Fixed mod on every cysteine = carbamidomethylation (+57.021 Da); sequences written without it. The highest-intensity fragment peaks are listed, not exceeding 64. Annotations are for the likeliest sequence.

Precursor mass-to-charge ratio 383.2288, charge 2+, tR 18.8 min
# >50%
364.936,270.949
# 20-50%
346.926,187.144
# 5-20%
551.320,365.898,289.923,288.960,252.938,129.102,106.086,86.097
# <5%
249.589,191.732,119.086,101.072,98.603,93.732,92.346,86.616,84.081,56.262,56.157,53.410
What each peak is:
84.081: imm K-NH3
86.097: imm L/I
129.102: y1-H2O
187.144: a2
551.320: y5
First choice: ITGLFSK
Posterior probability: 0.60

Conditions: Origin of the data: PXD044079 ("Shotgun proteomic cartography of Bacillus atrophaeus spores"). Taxon: Bacillus atrophaeus ATCC 9372. The sample: strain: ATCC 9372; material: spores; extract: SDS-PAGE single band, trypsin digest. Proteins were cut into peptides with trypsin. Analysis was carried out on Q Exactive HF.